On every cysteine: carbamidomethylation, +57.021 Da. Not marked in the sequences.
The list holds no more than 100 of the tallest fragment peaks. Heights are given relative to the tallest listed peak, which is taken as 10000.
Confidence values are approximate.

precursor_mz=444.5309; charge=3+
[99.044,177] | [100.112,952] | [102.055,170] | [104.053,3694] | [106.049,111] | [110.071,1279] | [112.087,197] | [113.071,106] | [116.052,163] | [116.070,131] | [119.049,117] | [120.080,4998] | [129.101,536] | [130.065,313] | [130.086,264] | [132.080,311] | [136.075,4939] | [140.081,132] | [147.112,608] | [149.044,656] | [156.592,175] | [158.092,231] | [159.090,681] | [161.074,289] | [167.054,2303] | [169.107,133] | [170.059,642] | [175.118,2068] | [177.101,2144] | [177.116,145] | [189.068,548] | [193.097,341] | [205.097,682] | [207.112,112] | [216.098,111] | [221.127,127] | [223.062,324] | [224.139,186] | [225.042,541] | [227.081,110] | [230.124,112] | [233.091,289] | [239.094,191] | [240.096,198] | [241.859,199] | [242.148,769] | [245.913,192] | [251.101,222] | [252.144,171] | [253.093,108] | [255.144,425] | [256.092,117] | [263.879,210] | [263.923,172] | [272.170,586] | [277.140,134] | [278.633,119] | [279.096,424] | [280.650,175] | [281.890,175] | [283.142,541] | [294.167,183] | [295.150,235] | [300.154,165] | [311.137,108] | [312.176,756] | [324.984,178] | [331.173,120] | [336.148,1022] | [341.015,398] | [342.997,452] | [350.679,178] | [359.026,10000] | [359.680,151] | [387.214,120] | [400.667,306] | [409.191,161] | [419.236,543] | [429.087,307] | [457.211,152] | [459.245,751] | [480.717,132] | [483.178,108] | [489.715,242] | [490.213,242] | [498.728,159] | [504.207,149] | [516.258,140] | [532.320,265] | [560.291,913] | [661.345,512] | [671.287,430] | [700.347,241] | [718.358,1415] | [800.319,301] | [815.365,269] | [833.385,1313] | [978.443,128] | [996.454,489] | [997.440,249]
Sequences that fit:
  MGFYDGTTFHR (0.99)
Modified residues: none
Chemical formula: C60H82N16O17S
Calculated mass: 1330.5765 Da
Error: -4.2 ppm
Share of listed intensity explained: 50%
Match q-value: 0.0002
From protein: Peptidyl-prolyl cis-trans isomerase (ppiC, A0A0K2GG93)
Position in protein: 58-68
Species: Nitrospira moscoviensis
Order not shown by the fragments: M1-G2
Ion assignments: 120.080 = Imm-F, 136.075 = Imm-Y, 104.053 = Imm-M, 177.101 = int. GF-CO, 175.118 = y1, 718.358 = y6, 833.385 = y7, 110.071 = Imm-H, 560.291 = y4, 312.176 = y2, 459.245 = y3, 205.097 = int. GF, 189.068 = b2, 283.142 = int. FY-CO, 661.345 = y5, 996.454 = y8, 279.096 = int. YD, 161.074 = a2, 490.213 = y8-NH3++, 700.347 = y6-H2O, 295.150 = y2-NH3, 158.092 = y1-NH3, 251.101 = int. YD-CO, 112.087 = Imm-R-NH3, 294.167 = y2-H2O, 350.679 = y6-H2O++, 156.592 = y2++, 280.650 = y4++, 498.728 = y8++, 359.680 = y6++, 978.443 = y8-H2O, 331.173 = y5++, 230.124 = y3++, 311.137 = int. FY

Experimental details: The analysed material came from Nitrospira moscoviensis. Sample details: run type: fraction series; strain: M-1; genome: NZ_CP011801.1; material: cells; medium: NOB mineral salts medium with nitrite; setting: membrane bioreactor, steady state; extract: soluble protein fraction, high pH reversed-phase fractionated; fraction: high pH fraction 5. Proteins were digested with trypsin. Acquired on Q Exactive.